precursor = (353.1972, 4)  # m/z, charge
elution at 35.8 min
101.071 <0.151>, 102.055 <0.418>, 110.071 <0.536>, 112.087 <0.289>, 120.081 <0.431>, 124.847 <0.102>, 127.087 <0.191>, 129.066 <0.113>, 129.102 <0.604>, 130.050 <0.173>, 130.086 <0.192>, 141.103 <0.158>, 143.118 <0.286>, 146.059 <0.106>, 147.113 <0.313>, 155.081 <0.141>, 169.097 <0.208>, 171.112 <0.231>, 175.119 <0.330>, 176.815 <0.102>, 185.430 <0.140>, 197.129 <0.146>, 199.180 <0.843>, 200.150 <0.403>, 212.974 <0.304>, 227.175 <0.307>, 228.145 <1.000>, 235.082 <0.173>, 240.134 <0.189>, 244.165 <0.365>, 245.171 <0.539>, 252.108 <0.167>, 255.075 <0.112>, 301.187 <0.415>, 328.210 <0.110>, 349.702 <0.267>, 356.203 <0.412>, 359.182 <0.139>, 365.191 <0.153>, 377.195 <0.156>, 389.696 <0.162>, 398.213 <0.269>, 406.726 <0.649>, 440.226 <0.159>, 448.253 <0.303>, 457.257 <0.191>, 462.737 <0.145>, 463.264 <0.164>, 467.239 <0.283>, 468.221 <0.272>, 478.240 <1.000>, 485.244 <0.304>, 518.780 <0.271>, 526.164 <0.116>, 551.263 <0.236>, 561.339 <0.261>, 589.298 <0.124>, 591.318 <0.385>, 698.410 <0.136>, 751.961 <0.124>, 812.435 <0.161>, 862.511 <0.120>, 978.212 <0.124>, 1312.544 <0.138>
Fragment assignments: 147.113 = y1 +K | 244.165 = y2 +P | 301.187 = y3 +G | 448.253 = y4 +F | 561.339 = y5 +L | 349.702 = y6²⁺ +H | 812.435 = y7 +N | 406.726 = y7²⁺ | 463.264 = y8²⁺ +I | 228.145 = b2 +RA | 356.203 = b3 +Q | 485.244 = b4 +E | 129.102 = y1-H2O | 130.086 = y1-NH3 | 398.213 = y7-NH3²⁺ | 518.780 = y9-H2O²⁺ | 467.239 = b4-H2O | 468.221 = b4-NH3 | 200.150 = a2 | 328.210 = a3 | 127.087 = internal GP-CO | 155.081 = internal GP | 252.108 = internal NH | 365.191 = internal INH | 101.071 = immonium Q | 102.055 = immonium E | 110.071 = immonium H | 112.087 = immonium R-NH3 | 120.081 = immonium F
Best hit: RAQEINHLFGPK
Conf.: 99%
Alternative assignments: none close
PTMs: none | Molecular formula: C63H100N20O17 | Theoretical neutral mass: 1408.7575 Da | Precursor mass error: +1.5 ppm | Matched intensity: 54% | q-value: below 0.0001 | Neutral mass: 1408.760 Da | Residues the ladder does not order: R1-A2

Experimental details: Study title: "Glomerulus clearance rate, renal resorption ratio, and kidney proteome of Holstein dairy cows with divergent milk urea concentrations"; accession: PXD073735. The sample material stems from Bos taurus. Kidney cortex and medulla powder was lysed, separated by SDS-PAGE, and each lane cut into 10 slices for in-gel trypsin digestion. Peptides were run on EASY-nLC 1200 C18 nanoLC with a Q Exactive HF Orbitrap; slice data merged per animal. Sample details: strain: German Holstein; material: kidney cortex and medulla; medium: total mixed ration, 15% crude protein. The proteins were cleaved with trypsin. Source instrument: Q Exactive HF.